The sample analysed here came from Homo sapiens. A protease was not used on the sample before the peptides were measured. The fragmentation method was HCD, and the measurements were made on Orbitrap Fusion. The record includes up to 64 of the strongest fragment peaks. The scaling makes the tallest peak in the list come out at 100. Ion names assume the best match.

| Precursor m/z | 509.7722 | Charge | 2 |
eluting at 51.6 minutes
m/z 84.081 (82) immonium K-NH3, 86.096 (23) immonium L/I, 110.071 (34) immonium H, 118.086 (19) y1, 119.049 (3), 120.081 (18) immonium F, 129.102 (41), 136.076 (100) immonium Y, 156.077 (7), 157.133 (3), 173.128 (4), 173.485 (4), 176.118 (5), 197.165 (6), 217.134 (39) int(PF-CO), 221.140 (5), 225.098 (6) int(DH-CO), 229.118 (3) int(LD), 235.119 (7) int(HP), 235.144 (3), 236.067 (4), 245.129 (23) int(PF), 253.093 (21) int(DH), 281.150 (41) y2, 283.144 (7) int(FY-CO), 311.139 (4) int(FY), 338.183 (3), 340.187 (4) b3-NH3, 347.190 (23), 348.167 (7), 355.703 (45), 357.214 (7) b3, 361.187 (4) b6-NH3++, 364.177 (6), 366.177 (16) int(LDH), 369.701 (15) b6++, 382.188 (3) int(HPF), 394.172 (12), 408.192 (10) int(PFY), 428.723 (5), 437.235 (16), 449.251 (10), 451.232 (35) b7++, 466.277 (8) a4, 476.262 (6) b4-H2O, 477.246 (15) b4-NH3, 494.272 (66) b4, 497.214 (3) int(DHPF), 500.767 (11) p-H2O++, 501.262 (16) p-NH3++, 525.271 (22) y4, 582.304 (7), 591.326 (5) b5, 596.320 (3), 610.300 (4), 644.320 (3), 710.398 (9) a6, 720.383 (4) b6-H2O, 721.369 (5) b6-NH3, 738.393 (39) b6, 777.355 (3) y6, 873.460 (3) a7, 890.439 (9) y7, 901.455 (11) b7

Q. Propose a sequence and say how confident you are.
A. KLDHPFYV [secure, 99%]

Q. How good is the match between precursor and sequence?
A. theoretical_mz=509.7715; error=+1.5 ppm.

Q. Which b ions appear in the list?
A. b3, b4, b5, b6 and b7.